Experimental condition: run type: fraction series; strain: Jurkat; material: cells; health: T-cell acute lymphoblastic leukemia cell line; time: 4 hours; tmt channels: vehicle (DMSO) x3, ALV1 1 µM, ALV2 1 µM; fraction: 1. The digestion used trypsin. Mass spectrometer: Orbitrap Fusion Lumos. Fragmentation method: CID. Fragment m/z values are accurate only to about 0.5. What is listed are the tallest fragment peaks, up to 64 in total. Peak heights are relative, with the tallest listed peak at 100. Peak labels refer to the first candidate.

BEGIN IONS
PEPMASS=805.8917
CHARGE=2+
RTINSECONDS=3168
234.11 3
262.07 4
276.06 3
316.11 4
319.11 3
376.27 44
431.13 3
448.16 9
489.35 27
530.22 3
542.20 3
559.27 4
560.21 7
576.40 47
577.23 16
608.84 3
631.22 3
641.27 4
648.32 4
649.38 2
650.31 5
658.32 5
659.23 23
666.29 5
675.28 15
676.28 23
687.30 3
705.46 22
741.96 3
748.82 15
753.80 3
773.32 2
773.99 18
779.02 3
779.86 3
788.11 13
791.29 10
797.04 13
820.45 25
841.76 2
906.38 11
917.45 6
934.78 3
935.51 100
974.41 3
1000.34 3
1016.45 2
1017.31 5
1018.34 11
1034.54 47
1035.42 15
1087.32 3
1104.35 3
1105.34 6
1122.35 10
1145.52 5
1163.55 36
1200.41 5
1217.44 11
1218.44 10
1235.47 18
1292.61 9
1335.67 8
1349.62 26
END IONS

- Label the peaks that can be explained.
  376.27 [y1 +K(tmt)]; 489.35 [y2 +L]; 576.40 [y3 +S]; 705.46 [y4 +E]; 820.45 [y5 +D]; 935.51 [y6 +D]; 1034.54 [y7 +V]; 1163.55 [y8 +E]; 1292.61 [y9 +E]; 1349.62 [y10 +G]; 675.28 [y10(2+)]; 748.82 [y11(2+) +F]; 262.07 [b2 +NF]; 319.11 [b3 +G]; 448.16 [b4 +E]; 577.23 [b5 +E]; 676.28 [b6 +V]; 791.29 [b7 +D]; 906.38 [b8 +D]; 1035.42 [b9 +E]; 1122.35 [b10 +S]; 1235.47 [b11 +L]; 917.45 [y6-H2O]; 1016.45 [y7-H2O]; 1145.52 [y8-H2O]; 431.13 [b4-NH3]; 560.21 [b5-NH3]; 658.32 [b6-H2O]; 659.23 [b6-NH3]; 773.32 [b7-H2O]; 1017.31 [b9-H2O]; 1018.34 [b9-NH3]; 1104.35 [b10-H2O]; 1105.34 [b10-NH3]; 1217.44 [b11-H2O]; 234.11 [a2]; 648.32 [a6]; 797.04 [p-H2O(2+)]

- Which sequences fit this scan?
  {"NFGEEVDDESLK(tmt)": 0.99}

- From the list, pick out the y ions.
  y1, y2, y3, y4, y5, y6, y7, y8, y9, y10 and y11.

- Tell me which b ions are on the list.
  b2, b3, b4, b5, b6, b7, b8, b9, b10 and b11.

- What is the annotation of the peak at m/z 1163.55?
  The peak at m/z 1163.55 comes from y8, that is, the last 8 residues (EVDDESLK), charge 1+.

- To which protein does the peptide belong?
  Polyadenylate-binding protein 4 (PABPC4, Q13310), residues 197 to 208.